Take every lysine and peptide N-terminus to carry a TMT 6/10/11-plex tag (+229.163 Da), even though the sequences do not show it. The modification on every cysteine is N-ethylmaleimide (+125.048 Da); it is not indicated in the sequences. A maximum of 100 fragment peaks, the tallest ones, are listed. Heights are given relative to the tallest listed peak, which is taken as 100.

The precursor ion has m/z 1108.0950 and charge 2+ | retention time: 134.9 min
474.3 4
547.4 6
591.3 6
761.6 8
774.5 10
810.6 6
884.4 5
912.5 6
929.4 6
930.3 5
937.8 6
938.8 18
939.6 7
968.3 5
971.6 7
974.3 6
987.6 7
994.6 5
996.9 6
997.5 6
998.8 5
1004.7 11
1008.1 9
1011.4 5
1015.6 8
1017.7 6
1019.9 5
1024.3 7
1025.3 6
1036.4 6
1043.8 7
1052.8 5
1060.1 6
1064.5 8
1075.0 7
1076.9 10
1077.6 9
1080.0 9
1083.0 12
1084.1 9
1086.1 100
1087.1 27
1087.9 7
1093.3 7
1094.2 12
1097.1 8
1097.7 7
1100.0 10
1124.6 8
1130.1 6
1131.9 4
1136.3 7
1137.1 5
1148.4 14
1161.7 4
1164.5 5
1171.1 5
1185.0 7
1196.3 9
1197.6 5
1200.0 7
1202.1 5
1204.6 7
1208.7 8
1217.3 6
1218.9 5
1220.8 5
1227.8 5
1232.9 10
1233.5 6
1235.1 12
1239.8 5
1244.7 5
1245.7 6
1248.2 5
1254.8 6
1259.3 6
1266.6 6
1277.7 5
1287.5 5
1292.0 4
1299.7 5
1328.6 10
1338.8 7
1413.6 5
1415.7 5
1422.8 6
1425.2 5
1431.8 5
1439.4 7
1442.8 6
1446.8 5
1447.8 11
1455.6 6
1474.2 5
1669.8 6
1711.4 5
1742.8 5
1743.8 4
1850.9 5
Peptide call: MLGNEICLCIVGNK, probability 0.90
Modifications: only the fixed ones
Chemical formula: C91[13C]8H165N21[15N]2O27S3
Precursor error: +6.2 ppm
Share of listed intensity explained: 6%
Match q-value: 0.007
Protein's organism: Mus musculus
Measured neutral mass: 2214.175 Da
Ion assignments:
547.4,y3
987.6,y6
1328.6,y8
474.3,b2
774.5,b5
1100.0,precursor-NH3(2+)

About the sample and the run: The specimen is from Mus musculus. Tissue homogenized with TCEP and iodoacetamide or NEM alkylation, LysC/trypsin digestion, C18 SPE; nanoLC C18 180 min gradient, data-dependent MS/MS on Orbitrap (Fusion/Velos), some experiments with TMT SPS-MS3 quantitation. The proteins had been digested by trypsin. The instrument in this experiment was LTQ Orbitrap Velos; ions were fragmented by CID. Fragment m/z values are accurate only to about 0.5.